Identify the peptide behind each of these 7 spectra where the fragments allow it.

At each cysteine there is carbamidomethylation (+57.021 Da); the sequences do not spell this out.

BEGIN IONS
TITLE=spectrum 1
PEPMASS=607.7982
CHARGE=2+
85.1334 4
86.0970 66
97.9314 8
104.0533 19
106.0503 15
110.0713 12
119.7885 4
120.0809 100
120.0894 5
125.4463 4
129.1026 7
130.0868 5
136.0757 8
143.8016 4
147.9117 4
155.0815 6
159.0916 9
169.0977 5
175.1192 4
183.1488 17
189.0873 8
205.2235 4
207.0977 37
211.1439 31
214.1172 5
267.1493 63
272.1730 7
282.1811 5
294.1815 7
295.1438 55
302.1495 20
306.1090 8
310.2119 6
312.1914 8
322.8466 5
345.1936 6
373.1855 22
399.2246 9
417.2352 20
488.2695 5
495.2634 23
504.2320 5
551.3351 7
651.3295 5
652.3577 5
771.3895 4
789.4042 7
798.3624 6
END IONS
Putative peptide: unidentified

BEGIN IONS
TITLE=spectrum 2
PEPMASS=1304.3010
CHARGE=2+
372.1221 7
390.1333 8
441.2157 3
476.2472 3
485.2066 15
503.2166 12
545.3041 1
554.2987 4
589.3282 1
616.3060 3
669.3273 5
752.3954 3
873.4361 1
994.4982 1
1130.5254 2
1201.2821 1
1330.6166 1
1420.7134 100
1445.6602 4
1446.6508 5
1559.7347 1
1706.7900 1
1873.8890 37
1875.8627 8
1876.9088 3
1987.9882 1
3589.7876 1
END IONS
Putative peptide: unidentified

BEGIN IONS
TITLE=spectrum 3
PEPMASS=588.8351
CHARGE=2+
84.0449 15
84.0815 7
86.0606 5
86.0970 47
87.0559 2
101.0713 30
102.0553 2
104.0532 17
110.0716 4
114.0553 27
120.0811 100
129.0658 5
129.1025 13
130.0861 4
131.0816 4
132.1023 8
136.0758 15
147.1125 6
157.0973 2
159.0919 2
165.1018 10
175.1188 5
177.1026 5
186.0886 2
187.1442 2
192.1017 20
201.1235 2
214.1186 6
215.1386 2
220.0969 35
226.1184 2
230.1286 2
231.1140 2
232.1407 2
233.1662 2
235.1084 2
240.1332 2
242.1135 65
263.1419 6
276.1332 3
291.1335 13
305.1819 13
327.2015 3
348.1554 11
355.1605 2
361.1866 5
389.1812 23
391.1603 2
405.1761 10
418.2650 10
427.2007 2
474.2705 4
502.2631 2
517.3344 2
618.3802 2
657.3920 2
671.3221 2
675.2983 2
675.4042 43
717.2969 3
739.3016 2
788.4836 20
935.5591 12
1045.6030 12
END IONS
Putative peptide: no confident match

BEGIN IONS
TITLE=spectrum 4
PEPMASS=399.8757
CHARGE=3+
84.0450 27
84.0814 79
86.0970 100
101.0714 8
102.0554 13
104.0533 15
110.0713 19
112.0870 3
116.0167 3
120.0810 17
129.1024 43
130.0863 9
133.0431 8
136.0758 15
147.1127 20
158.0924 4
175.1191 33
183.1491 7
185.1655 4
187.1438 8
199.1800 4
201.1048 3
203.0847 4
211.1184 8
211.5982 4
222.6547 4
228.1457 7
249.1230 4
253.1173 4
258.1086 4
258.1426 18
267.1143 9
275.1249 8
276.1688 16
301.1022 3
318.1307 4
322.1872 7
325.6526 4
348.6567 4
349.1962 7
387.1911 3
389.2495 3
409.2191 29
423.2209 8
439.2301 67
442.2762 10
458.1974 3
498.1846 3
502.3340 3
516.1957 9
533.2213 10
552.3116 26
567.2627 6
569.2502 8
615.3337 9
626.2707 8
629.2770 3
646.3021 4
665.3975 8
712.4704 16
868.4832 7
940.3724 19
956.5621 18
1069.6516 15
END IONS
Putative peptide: no peptide assigned

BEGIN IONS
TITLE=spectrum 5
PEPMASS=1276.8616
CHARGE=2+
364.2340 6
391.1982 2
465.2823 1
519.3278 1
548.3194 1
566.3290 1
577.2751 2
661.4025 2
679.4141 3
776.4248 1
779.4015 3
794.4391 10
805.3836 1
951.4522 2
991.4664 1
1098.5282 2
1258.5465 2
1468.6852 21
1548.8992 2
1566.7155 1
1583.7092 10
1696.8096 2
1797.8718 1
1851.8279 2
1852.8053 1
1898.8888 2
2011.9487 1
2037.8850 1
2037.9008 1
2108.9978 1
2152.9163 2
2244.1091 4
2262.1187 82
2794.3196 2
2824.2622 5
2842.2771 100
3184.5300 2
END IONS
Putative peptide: no confident match

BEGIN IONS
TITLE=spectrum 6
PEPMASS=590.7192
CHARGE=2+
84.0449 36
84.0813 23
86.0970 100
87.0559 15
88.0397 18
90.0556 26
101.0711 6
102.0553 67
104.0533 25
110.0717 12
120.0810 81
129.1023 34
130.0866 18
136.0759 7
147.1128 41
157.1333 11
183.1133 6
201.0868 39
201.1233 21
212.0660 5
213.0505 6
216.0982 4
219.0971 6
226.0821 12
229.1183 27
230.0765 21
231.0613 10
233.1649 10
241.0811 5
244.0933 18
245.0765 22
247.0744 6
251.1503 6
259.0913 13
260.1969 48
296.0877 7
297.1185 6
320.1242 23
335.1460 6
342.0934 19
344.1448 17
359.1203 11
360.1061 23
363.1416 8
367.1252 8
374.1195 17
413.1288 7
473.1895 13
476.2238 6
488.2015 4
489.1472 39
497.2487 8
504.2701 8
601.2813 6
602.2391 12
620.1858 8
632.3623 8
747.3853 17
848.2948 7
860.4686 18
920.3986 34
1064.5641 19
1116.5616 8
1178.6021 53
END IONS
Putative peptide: no peptide assigned

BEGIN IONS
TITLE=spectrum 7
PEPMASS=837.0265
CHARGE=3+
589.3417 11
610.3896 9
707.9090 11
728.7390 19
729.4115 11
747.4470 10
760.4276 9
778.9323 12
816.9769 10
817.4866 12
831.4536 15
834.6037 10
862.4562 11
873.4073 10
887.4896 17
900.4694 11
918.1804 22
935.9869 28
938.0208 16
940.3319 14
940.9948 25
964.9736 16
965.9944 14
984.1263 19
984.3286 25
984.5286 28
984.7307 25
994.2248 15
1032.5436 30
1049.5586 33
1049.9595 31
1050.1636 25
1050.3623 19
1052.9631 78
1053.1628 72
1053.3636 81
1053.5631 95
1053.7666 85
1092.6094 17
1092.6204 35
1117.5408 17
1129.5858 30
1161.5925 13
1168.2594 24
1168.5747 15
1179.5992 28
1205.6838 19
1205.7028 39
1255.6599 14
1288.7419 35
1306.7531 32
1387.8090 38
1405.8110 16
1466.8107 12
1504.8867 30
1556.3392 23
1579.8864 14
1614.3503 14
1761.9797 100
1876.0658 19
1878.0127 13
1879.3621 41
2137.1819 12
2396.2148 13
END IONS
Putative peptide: unknown

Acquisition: The origin of the sample is Nematostella vectensis. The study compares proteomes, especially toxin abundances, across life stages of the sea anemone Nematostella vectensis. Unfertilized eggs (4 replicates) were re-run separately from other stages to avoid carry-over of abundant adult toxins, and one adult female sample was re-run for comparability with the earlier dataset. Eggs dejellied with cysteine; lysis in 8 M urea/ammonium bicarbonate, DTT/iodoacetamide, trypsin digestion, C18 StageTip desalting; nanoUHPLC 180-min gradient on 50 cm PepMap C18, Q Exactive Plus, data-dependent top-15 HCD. Proteins were proteolysed with trypsin. Fragment peaks have been charge-reduced to 1+ wherever their charge could be determined.